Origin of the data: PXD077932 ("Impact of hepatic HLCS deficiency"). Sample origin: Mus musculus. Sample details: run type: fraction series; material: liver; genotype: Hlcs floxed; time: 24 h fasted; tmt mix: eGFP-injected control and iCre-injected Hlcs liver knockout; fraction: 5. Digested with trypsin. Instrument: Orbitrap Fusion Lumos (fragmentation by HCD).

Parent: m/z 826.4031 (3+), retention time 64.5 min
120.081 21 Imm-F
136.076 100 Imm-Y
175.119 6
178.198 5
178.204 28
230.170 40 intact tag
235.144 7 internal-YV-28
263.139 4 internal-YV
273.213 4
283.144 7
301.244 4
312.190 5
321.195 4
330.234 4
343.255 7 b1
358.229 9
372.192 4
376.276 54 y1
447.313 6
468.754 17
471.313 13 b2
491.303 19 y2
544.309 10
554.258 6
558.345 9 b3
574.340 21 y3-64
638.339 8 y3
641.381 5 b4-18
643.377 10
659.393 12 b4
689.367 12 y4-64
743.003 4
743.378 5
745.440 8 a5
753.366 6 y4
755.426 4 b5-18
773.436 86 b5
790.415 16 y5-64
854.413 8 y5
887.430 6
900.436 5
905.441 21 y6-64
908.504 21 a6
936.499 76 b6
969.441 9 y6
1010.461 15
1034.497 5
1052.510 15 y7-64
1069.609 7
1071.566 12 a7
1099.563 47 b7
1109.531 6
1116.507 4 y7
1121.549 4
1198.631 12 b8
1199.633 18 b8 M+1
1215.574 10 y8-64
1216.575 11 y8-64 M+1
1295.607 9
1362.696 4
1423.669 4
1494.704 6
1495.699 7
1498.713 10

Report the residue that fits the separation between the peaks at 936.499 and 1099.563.
The peaks are 163.064 apart, matching tyrosine (Y) with residue mass 163.063.

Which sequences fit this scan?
{"(+229.16)-LQSTNYYVYFDTDM(+15.99)DK(+229.16)": "near certain, 99%"}

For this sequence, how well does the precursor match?
By calculation the m/z is 826.4031, which means an error of 0.0 ppm.

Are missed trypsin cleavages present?
No missed sites.

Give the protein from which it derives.
All-trans-retinol 13,14-reductase (Retsat, Q64FW2), residues 402 to 417.

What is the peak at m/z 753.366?
mz=753.366; ion=y4; description=the last 4 residues (DMDK), charge 1+